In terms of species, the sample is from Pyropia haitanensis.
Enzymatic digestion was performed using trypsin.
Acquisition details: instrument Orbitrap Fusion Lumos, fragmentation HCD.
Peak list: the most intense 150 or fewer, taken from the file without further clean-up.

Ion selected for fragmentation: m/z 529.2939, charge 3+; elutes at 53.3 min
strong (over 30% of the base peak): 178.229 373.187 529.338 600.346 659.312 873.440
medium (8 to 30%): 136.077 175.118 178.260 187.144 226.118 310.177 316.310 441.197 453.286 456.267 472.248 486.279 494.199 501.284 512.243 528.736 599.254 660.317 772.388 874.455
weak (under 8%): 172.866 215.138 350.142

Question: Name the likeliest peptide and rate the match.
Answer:
1) KVPQFITLFSDYK	0.99

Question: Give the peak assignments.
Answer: y5 at 659.312; y7 at 873.440; internal PQF at 373.187; b5 at 600.346; y2 at 310.177; internal PQ at 226.118; y6 at 772.388; y4 at 512.243; b4 at 453.286; y5 iso1 at 660.317; internal IT-CO at 187.144; imm(Y) at 136.077; internal IT at 215.138

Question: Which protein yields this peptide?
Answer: Phycobiliprotein ApcE (apcE, Q1XDM4, Pyropia yezoensis), residues 423 to 435 (not unique: other genes encoding it, 1).

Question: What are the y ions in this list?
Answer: y2, y4, y5, y6 and y7.

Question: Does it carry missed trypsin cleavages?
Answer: Missed sites: 1, after K1.